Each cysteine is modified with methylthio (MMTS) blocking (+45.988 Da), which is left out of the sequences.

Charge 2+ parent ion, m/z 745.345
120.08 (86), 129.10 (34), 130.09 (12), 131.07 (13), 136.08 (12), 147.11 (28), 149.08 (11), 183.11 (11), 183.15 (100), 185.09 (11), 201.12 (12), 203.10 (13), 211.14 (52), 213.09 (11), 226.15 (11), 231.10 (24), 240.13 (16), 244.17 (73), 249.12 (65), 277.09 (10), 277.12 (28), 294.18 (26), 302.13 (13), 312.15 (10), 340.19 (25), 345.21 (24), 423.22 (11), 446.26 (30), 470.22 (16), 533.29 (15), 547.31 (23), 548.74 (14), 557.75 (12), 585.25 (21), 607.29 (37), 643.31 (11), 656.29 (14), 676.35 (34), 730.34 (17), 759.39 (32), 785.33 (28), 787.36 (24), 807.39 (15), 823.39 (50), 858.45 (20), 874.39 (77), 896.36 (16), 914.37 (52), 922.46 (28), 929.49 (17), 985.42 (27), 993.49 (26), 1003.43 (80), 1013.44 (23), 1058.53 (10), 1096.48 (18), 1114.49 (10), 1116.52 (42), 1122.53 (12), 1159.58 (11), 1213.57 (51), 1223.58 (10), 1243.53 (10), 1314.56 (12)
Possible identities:
1. FEPLESGSGYEFK (confident, 99%)
Chemical formula: C69H96N14O23
Monoisotopic mass: 1488.6773 Da
Explained intensity: 41%
Species: Marchantia polymorpha
Order not shown by the fragments: F1-E2, S8-Y10
Annotation: imm F = 120.08; y1-H2O = 129.10; y1-NH3 = 130.09; imm Y = 136.08; y1 = 147.11; a2 = 249.12; b2 = 277.12; y2 = 294.18; int. EPL = 340.19; y3 = 423.22; y11^2 = 607.29; y6 = 730.34; y7 = 787.36; y8 = 874.39; y9-H2O = 985.42; y9 = 1003.43; y10 = 1116.52; y11 = 1213.57

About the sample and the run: The sample derives from Marchantia polymorpha. Protein cleavage by trypsin. The spectra come from Orbitrap Exploris 480, and fragmentation was by HCD.